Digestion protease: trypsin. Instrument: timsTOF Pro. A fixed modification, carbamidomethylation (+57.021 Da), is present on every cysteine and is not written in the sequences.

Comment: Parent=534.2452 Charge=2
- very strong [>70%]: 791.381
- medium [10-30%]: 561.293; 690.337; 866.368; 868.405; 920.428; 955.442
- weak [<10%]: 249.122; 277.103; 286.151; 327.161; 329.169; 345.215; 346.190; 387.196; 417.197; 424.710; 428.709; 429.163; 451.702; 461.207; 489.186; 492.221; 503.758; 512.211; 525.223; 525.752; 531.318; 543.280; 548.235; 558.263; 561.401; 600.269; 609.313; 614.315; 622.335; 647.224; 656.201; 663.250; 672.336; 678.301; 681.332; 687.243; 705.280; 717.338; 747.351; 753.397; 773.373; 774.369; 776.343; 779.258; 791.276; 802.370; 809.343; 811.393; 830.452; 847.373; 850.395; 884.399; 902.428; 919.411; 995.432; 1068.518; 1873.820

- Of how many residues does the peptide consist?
  Residue count: 9.

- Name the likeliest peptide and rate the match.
  FETESEAVR
Probability: 0.98
Not ruled out: none

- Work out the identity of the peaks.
  y5	561.29
y6	690.34
y7	791.38
y8	920.43
y5-H2O	543.28
y6-H2O	672.34
y7-H2O	773.37
y7-NH3	774.37
y7-H2O++	387.20
y8-H2O	902.43
b6-H2O	705.28
a2	249.12